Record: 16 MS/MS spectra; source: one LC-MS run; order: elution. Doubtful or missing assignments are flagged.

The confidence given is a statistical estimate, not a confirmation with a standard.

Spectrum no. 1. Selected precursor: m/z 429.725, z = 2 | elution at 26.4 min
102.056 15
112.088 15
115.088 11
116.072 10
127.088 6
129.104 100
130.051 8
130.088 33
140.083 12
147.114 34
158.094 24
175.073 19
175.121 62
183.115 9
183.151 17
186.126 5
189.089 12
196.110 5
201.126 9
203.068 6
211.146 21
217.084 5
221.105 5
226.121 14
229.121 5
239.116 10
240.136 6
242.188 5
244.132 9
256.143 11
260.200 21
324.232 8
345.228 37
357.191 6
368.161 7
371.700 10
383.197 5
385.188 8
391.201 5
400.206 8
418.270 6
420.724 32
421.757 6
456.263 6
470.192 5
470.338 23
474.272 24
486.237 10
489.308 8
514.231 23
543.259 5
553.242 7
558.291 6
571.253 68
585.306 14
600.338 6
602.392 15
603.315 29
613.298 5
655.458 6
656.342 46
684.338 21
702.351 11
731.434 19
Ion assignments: 102.056 imm. E; 112.088 imm. R-NH3; 158.094 y1-NH3; 175.121 y1; 239.116 b2-NH3; 256.143 b2; 345.228 y3; 357.191 a3; 368.161 b3-NH3; 371.700 y6-NH3²⁺; 385.188 b3; 420.724 parent-H2O²⁺; 456.263 y4-H2O; 474.272 y4; 486.237 a4; 514.231 b4; 543.259 a5; 553.242 b5-H2O; 571.253 b5; 585.306 y5-H2O; 603.315 y5; 656.342 a6; 684.338 b6
Peptide call: (fo)-AREEGIR
Assignment confidence: good, 85%
Other candidates: none of these (speculative, 15%)

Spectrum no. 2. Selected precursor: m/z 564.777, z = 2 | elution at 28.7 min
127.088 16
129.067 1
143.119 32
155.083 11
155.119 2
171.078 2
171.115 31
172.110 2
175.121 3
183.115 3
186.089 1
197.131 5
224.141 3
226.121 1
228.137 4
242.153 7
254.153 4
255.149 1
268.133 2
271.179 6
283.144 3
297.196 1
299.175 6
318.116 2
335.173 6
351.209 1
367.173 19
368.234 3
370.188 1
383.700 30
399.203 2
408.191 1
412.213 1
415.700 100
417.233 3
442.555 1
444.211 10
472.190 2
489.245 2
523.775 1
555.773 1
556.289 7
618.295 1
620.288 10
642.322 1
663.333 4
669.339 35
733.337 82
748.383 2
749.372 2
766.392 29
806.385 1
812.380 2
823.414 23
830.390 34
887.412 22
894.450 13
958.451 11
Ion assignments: 127.088 internal-GP-CO; 129.067 internal-AG; 143.119 a2; 155.083 internal-GP; 171.078 internal-P(ox)G; 171.115 b2; 175.121 y1; 224.141 b3-H2O; 226.121 internal-AGP; 242.153 b3; 268.133 internal-GPP(ox); 271.179 a4; 299.175 b4; 318.116 internal-P(ox)GM(ox); 335.173 y7-CH4SO²⁺; 367.173 y7²⁺; 383.700 y8-CH4SO²⁺; 399.203 y4-NH3; 412.213 y9-CH4SO²⁺; 415.700 y8²⁺; 444.211 y9²⁺; 555.773 parent-H2O²⁺; 556.289 y6-CH4SO; 620.288 y6; 669.339 y7-CH4SO; 733.337 y7; 766.392 y8-CH4SO; 823.414 y9-CH4SO; 830.390 y8; 887.412 y9; 894.450 y10-CH4SO; 958.451 y10
Peptide call: GLAGPP(ox)GM(ox)P(ox)GAR
Assignment confidence: fair, 75%
Other candidates: none of these (speculative, 25%)

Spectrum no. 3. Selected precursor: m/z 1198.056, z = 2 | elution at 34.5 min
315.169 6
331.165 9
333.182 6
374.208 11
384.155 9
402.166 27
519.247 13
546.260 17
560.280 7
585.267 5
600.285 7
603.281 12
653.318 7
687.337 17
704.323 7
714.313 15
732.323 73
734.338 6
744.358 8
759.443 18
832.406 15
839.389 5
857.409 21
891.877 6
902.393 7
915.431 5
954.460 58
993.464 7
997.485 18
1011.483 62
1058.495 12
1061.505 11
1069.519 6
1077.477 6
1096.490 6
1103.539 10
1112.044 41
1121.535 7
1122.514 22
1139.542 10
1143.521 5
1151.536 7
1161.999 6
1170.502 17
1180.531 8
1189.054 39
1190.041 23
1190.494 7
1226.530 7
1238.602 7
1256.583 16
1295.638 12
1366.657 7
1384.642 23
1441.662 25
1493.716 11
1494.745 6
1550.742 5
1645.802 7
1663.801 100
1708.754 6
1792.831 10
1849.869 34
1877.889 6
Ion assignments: nothing assigned
Peptide call: not identified

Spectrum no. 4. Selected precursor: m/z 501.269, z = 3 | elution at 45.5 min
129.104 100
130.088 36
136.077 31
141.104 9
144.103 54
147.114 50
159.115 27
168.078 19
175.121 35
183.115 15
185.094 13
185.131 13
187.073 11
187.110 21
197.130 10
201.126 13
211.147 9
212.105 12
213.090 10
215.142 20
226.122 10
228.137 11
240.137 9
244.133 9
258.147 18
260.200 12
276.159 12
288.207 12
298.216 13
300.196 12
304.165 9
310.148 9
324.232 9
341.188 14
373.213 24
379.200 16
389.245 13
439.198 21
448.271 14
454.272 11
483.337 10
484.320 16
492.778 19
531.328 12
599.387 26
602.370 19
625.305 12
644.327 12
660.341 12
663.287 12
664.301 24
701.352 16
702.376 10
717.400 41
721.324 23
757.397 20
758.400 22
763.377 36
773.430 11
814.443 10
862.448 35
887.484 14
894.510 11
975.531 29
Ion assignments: 129.104 y1-H2O; 130.088 y1-NH3; 147.114 y1; 159.115 a2; 187.110 b2; 258.147 y2-H2O; 276.159 y2; 341.188 internal-PDK; 373.213 y3; 454.272 internal-PDKL; 664.301 y5; 763.377 y6; 862.448 y7; 975.531 y8
Peptide call: VSPDKLVVM(diox)QPEK
Assignment confidence: good, 85%
Other candidates: none of these (speculative, 15%)

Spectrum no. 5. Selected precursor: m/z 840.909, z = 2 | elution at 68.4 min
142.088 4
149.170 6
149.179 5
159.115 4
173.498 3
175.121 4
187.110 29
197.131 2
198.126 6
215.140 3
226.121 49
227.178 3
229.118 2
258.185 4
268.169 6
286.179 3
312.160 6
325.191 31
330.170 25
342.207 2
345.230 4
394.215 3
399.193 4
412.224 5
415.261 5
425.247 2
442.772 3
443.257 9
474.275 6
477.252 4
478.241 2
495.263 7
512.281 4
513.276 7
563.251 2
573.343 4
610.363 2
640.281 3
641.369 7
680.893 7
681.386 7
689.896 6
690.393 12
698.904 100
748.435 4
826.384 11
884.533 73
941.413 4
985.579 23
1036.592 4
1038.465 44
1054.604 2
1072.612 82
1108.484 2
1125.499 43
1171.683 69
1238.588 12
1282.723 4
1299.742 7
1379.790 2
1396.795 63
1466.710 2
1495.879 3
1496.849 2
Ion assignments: 175.121 y1; 197.131 b2-H2O; 215.140 b2; 312.160 b3-H2O; 330.170 b3; 415.261 a4; 425.247 b4-H2O; 443.257 b4; 563.251 y10²⁺; 640.281 y5; 826.384 y7; 941.413 y8; 1038.465 y9; 1125.499 y10; 1238.588 y11; 1466.710 y13
Peptide call: ITDLLSPDSVNSM(diox)TR
Assignment confidence: good, 85%
Other candidates: none of these (speculative, 15%)

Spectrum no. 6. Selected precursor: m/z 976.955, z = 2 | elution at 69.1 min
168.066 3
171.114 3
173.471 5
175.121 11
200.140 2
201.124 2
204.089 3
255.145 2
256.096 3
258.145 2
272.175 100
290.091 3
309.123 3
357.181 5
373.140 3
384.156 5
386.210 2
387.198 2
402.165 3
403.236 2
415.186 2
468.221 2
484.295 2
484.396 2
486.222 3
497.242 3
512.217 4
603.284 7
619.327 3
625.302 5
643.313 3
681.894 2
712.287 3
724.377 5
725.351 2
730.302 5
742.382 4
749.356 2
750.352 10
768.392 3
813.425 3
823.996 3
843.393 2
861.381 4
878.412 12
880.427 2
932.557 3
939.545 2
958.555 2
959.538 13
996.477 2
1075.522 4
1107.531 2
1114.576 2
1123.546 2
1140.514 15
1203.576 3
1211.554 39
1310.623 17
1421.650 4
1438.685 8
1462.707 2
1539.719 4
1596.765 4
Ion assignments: 171.114 b2; 175.121 y1; 255.145 y2-NH3; 272.175 y2; 357.181 b4; 386.210 internal-GTQV; 402.165 internal-DGTQ; 497.242 b6-H2O; 603.284 y5; 625.302 b7-H2O; 643.313 b7; 724.377 b8-H2O; 725.351 b8-NH3; 742.382 b8; 750.352 y6; 813.425 b9; 861.381 y7-NH3; 878.412 y7; 1075.522 b11; 1140.514 y9; 1203.576 b12; 1211.554 y10; 1310.623 y11; 1421.650 y12-NH3; 1438.685 y12; 1539.719 y13; 1596.765 y14
Peptide call: IGADGTQVAM(diox)VQFTDDPR
Assignment confidence: good, 85%
Other candidates: none of these (speculative, 15%)

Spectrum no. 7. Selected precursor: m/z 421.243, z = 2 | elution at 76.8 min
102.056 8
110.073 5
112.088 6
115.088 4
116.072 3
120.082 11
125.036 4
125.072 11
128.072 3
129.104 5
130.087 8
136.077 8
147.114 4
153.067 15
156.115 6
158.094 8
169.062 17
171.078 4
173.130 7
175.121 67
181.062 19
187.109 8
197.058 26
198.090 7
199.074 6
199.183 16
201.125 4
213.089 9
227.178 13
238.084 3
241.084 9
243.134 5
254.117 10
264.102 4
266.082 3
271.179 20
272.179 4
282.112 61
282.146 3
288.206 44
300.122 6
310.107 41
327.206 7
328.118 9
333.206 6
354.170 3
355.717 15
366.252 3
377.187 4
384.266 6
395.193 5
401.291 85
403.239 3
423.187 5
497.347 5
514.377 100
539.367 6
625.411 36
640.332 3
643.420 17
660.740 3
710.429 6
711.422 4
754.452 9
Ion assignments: 112.088 imm. R-NH3; 158.094 y1-NH3; 173.130 internal-SL-CO; 175.121 y1; 199.183 internal-LL-CO; 201.125 internal-SL; 213.089 a2; 227.178 internal-LL; 241.084 b2; 271.179 y2-NH3; 288.206 y2; 300.122 a3; 310.107 b3-H2O; 328.118 b3; 384.266 y3-NH3; 401.291 y3; 423.187 b4-H2O; 497.347 y4-NH3; 514.377 y4
Peptide call: (fo)-DPSLLLR
Assignment confidence: good, 85%
Other candidates: none of these (speculative, 15%)

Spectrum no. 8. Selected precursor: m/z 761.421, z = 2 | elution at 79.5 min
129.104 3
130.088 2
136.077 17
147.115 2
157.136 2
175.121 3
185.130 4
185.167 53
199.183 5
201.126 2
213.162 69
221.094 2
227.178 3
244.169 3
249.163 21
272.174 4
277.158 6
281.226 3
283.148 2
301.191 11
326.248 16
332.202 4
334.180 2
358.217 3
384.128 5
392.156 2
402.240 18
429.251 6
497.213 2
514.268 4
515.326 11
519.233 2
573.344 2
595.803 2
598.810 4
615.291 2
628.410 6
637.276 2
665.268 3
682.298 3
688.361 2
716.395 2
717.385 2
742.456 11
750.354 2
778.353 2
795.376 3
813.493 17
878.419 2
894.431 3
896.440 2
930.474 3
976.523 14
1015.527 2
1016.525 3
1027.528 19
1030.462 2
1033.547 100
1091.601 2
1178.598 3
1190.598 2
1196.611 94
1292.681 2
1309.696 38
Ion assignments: 129.104 y1-H2O; 130.088 y1-NH3; 136.077 imm. Y; 147.115 y1; 185.167 a2; 199.183 internal-II-CO; 213.162 b2; 221.094 internal-YG; 227.178 internal-II; 244.169 y2; 249.163 internal-IY-CO; 277.158 internal-IY; 301.191 y3; 326.248 b3; 334.180 internal-IYG; 384.128 internal-YGM(diox); 402.240 y4; 497.213 internal-IYGM(diox); 515.326 y5; 598.810 y11²⁺; 628.410 y6; 742.456 y7; 813.493 y8; 976.523 y9; 1015.527 y10-H2O; 1016.525 y10-NH3; 1033.547 y10; 1178.598 y11-H2O; 1196.611 y11; 1292.681 y12-NH3; 1309.696 y12
Peptide call: VIIYGM(diox)ANLLTGPK
Assignment confidence: good, 90%

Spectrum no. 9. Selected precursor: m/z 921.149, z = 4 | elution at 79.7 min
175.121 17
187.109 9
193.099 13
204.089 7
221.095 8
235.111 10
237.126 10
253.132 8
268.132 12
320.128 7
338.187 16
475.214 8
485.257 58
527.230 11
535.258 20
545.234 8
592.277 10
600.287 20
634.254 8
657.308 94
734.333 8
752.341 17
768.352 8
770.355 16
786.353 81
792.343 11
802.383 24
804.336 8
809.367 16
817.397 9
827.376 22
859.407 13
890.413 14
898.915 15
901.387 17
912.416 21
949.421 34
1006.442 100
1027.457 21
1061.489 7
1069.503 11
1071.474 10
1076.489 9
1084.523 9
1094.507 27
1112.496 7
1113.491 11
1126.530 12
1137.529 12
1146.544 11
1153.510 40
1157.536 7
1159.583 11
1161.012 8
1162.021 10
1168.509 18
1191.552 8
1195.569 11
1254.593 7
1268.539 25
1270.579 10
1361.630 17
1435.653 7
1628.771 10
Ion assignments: 175.121 y1; 193.099 internal-GY-CO; 221.095 internal-GY; 268.132 internal-GP(ox)P; 320.128 internal-DFG; 338.187 y2; 475.214 y7²⁺; 485.257 y3; 527.230 b6-H2O; 535.258 internal-P(ox)PGPP(ox)G; 545.234 b6; 600.287 y4; 657.308 y5; 752.341 b9-H2O; 770.355 b9; 786.353 y6; 809.367 b10-H2O; 827.376 b10; 949.421 y7; 1006.442 y8; 1027.457 y19²⁺; 1076.489 b13-H2O; 1094.507 b13; 1153.510 y9; 1161.012 y22²⁺; 1191.552 b14; 1268.539 y10; 1361.630 b16
Peptide call: GSQGSQGPAGP(ox)PGPP(ox)GPP(ox)GPPGP(ox)SGGGYDFGYEGDFYR
Assignment confidence: speculative, 15%
Other candidates: GSQGSQGPAGPP(ox)GPP(ox)GP(ox)PGPPGP(ox)SGGGYDFGYEGDFYR (speculative, 5%); GSQGSQGPAGP(ox)PGPP(ox)GP(ox)PGPP(ox)GPSGGGYDFGYEGDFYR (speculative, 5%); none of these (fair, 75%)

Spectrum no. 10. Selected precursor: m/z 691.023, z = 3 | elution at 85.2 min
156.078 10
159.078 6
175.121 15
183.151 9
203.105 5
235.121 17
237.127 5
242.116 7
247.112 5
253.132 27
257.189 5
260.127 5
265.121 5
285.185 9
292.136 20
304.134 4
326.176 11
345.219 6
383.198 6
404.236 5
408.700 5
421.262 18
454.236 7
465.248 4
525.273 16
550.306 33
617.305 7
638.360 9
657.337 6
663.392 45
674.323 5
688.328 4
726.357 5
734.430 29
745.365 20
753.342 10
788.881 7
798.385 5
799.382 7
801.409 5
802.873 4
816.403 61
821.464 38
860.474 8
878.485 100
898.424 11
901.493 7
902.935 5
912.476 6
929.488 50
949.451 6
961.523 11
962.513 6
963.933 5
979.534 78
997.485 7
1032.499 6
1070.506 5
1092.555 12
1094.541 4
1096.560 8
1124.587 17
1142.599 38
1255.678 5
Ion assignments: 159.078 internal-TG; 175.121 y1; 237.127 internal-YT-CO; 247.112 internal-YT-H2O; 265.121 internal-YT; 404.236 y3-NH3; 421.262 y3; 465.248 b9²⁺; 550.306 y4; 617.305 b5; 663.392 y5; 674.323 b6; 734.430 y6; 745.365 b7; 798.385 b8-H2O; 799.382 b8-NH3; 816.403 b8; 821.464 y7; 860.474 y8-H2O; 878.485 y8; 901.493 a9; 929.488 b9; 961.523 y9-H2O; 979.534 y9; 1092.555 b10; 1124.587 y10-H2O; 1142.599 y10; 1255.678 y11
Peptide call: M(ox)KP(ox)LDGAALYTGSALEFVR
Assignment confidence: tentative, 60%
Other candidates: none of these (tentative, 40%)

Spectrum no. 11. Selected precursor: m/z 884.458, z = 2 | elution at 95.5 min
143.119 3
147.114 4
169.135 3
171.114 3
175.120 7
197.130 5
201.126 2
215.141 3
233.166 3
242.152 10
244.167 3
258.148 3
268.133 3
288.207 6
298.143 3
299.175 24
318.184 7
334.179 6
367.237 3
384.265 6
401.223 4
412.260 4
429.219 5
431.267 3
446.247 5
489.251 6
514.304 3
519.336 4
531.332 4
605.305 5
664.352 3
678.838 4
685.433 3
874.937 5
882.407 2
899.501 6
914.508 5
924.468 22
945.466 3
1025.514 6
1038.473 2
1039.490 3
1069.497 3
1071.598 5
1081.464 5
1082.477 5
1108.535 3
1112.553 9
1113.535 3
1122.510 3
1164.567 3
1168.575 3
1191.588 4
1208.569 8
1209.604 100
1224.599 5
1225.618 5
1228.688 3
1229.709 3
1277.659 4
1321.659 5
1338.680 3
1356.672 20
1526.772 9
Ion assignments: 143.119 internal-GL-CO; 171.114 internal-GL; 175.120 y1; 242.152 b2; 288.207 y2; 299.175 b3; 318.184 internal-GLF; 384.265 a4; 412.260 b4; 446.247 internal-QGLF; 489.251 y3-NH3; 605.305 y10²⁺; 664.352 y5; 678.838 y11²⁺; 924.468 y7; 1025.514 y8; 1112.553 y9; 1191.588 y10-H2O; 1209.604 y10; 1356.672 y11; 1526.772 y13
Peptide call: LQGLFPSTPYSAW(diox)LR
Assignment confidence: good, 90%

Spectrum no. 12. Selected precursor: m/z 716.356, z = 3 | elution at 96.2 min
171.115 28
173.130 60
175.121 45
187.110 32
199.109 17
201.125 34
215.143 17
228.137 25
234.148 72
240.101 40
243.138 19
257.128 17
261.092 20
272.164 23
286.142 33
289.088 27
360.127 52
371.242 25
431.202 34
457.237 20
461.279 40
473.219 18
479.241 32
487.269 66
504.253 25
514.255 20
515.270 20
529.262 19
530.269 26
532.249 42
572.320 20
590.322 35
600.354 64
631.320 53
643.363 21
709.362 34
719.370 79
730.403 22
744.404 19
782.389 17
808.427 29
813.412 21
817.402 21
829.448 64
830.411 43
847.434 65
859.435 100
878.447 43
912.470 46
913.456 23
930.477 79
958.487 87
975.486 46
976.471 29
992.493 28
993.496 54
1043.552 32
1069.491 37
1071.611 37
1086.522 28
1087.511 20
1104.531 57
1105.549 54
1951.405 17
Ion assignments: 171.115 a2; 199.109 b2; 234.148 y2; 431.202 internal-PM(diox)GI; 461.279 y4; 479.241 y8-H2O²⁺; 504.253 a5; 530.269 internal-PM(diox)GIV; 532.249 b5; 572.320 y5-H2O; 590.322 y5; 631.320 b6; 719.370 y6; 744.404 b7; 808.427 y14²⁺; 830.411 y7-NH3; 847.434 y7; 859.435 b8; 912.470 b9-H2O; 930.477 b9; 975.486 y8; 1043.552 b10; 1086.522 y9-H2O; 1087.511 y9-NH3; 1104.531 y9
Peptide call: TPM(diox)GIVLDALEQQEENISK
Assignment confidence: good, 85%
Other candidates: none of these (speculative, 15%)

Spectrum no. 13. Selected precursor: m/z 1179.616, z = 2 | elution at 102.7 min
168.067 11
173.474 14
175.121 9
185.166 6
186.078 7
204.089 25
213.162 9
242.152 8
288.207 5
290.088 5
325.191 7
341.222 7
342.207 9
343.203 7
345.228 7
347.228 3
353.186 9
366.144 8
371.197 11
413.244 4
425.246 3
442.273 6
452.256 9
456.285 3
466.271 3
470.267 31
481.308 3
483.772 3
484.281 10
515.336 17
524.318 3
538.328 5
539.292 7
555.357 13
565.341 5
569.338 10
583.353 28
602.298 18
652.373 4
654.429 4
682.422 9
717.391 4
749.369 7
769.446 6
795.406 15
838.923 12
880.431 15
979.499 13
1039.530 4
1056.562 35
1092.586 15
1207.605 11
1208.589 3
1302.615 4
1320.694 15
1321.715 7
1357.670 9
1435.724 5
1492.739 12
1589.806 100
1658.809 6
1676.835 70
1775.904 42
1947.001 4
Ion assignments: 175.121 y1; 185.166 a2; 213.162 b2; 242.152 internal-AGI; 288.207 y2; 341.222 internal-AGIV; 342.207 b3; 345.228 y3; 371.197 internal-EAGI; 413.244 b4; 442.273 a5; 452.256 b5-H2O; 470.267 b5; 515.336 y5; 555.357 a6; 565.341 b6-H2O; 583.353 b6; 654.429 a7; 682.422 b7; 717.391 y7; 769.446 b8; 795.406 y15²⁺; 838.923 y16²⁺; 880.431 y8; 979.499 y9; 1092.586 y10; 1207.605 y11; 1320.694 y12; 1435.724 y13; 1492.739 y14; 1589.806 y15; 1658.809 y16-H2O; 1676.835 y16; 1775.904 y17
Peptide call: LVEAGIVSPGDLDLVM(diox)SDGLGLR
Assignment confidence: good, 90%

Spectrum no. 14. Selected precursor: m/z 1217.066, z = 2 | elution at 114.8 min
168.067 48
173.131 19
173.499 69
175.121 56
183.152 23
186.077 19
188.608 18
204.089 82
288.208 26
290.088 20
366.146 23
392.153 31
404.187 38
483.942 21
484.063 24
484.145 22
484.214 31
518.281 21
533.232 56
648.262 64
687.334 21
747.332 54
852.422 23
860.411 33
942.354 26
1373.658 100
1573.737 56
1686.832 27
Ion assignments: 404.187 b3; 533.232 b4; 648.262 b5; 687.334 y12²⁺; 747.332 b6; 852.422 y7; 860.411 b7; 1373.658 y12; 1573.737 y14; 1686.832 y15
Peptide call: (fo)-IDFEDVIAEPEGTHSFDGIWK
Assignment confidence: tentative, 40%
Other candidates: none of these (tentative, 60%)

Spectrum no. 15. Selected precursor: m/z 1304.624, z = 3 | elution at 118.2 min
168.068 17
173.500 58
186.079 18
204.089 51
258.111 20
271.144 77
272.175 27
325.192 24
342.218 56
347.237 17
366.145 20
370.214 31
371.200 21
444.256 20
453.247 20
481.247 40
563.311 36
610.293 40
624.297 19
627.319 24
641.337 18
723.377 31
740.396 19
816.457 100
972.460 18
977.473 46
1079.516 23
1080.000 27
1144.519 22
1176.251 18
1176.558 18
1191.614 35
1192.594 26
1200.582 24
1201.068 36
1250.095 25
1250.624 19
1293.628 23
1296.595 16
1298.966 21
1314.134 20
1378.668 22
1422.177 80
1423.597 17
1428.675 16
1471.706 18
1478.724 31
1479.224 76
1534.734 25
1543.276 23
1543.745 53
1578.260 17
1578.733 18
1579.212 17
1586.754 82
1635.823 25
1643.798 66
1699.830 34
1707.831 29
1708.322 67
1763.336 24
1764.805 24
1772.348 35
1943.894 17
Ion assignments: 258.111 internal-QE; 271.144 b3; 342.218 a4; 347.237 y3; 370.214 b4; 371.200 internal-QEL; 444.256 y4-H2O; 481.247 b5-NH3; 563.311 y5; 610.293 b6-NH3; 627.319 b6; 723.377 b7-NH3; 740.396 b7; 816.457 y8; 977.473 y9; 1079.516 y19²⁺; 1191.614 y11; 1200.582 y21²⁺; 1250.095 y22²⁺; 1298.966 parent-NH3³⁺; 1314.134 y23²⁺; 1378.668 y24²⁺; 1422.177 y25²⁺; 1478.724 y26²⁺; 1479.224 y26²⁺ 13C; 1534.734 y27-NH3²⁺; 1578.260 y28-NH3²⁺; 1586.754 y28²⁺; 1707.831 y30²⁺; 1708.322 y30²⁺ 13C; 1763.336 y31-NH3²⁺; 1943.894 y17
Peptide call: VGNVQELSELSEQVLETLH(ox)DAM(ox)HETLC(cm)PGVTDISK
Assignment confidence: speculative, 20%
Other candidates: VGNVQELSELSEQVLETLHDAM(ox)H(ox)ETLC(cm)PGVTDISK (speculative, 20%); none of these (tentative, 60%)

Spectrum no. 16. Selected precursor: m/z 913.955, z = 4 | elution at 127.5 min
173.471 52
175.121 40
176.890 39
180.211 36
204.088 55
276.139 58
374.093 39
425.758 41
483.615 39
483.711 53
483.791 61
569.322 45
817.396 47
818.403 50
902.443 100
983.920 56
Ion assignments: 175.121 y1; 276.139 b2; 569.322 y4; 817.396 y13²⁺; 902.443 y15²⁺
Peptide call: FQSAAIGALQEASEAYLVGLFEDTNLC(cm)AIHAK(cm)R
Assignment confidence: speculative, 35%
Other candidates: none of these (fair, 65%)

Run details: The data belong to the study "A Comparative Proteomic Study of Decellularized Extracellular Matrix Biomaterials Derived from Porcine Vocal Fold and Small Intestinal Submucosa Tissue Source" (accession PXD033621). The sample was obtained from Sus scrofa. Digest: trypsin. Measured on Orbitrap Fusion.